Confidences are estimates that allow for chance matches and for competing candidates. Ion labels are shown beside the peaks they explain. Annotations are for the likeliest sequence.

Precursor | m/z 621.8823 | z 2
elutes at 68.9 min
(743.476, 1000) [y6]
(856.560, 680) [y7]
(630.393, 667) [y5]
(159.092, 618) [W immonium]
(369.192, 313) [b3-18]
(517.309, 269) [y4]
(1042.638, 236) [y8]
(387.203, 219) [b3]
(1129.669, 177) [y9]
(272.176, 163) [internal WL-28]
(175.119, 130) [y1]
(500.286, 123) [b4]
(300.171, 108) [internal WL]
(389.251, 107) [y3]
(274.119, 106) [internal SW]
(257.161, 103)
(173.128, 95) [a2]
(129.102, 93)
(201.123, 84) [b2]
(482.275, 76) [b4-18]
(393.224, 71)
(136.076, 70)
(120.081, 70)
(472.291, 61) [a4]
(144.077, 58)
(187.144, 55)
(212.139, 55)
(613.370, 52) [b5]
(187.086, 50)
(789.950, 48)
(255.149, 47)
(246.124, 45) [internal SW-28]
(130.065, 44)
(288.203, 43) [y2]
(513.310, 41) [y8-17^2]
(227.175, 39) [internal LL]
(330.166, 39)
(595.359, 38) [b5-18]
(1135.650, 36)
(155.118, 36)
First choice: LSWLLLQTLR (prob. 0.99)
Monoisotopic mass: 1241.7496 Da | Protein match: Nuclear pore complex protein Nup98-Nup96 (Nup98-96, Q9VCH5) | Residues: 1663-1672

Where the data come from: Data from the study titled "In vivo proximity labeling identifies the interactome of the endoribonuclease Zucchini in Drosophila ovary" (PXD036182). The sample originates from Drosophila melanogaster. Sample conditions: material: ovary; genotype: transgenic Zucchini-TurboID; treatment: bait: Zucchini-TurboID; extract: streptavidin-enriched biotinylated peptides. Proteins were cut into peptides with trypsin. The instrument was Orbitrap Eclipse, and the fragmentation method was HCD.